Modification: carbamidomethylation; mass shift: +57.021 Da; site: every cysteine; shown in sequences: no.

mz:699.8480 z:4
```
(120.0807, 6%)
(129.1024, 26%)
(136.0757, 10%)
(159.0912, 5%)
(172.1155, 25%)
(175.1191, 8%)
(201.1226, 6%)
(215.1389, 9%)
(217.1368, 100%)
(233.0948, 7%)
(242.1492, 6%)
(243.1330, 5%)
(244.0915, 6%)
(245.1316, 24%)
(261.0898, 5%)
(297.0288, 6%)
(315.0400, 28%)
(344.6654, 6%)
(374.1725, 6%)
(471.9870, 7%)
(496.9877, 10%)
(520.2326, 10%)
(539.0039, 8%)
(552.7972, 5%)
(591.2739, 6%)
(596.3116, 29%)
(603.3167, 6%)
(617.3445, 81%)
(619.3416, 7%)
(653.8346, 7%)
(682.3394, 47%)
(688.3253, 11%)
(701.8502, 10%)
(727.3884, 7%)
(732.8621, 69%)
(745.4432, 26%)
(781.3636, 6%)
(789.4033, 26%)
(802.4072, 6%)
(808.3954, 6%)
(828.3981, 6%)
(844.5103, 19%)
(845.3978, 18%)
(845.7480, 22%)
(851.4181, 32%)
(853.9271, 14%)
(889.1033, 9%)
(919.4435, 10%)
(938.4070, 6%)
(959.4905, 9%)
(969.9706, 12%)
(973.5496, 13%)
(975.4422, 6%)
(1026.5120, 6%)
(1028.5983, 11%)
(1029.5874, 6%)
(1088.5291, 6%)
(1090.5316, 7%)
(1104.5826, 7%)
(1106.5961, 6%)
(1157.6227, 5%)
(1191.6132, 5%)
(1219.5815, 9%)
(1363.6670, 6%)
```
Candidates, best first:
1. MIENEKLTMELTGDSMEVKPIMTR - 99%
Elemental formula: C117H202N30O40S4
Calculated mass: 2795.3577 Da
Precursor error: +1.8 ppm
Intensity explained: 70%
From protein: Sin3 histone deacetylase corepressor complex component SDS3 (SUDS3, Q9H7L9)
Measured neutral mass: 2795.363 Da
Residues the ladder does not order: N4-E5, P20-T23
Fragment ions:
175.1191 → y1
215.1389 → internal LT
217.1368 → a2
233.0948 → internal TM
243.1330 → internal IE
244.0915 → internal EN
245.1316 → b2
261.0898 → internal ME
374.1725 → b3
552.7972 → y9²⁺
596.3116 → y10²⁺
617.3445 → y5
653.8346 → y11²⁺
682.3394 → y12²⁺
727.3884 → y19³⁺
732.8621 → y13²⁺
745.4432 → y6
789.4033 → y14²⁺
808.3954 → y21³⁺
844.5103 → y7
845.3978 → y15-NH3²⁺
851.4181 → y22³⁺
853.9271 → y15²⁺
889.1033 → y23³⁺
919.4435 → y16²⁺
959.4905 → b8
969.9706 → y17²⁺
973.5496 → y8
1026.5120 → y18²⁺
1090.5316 → b9
1104.5826 → y9
1191.6132 → y10
1219.5815 → b10
1363.6670 → y12

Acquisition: Biological source: Homo sapiens. The proteins had been digested by trypsin. These are HCD spectra.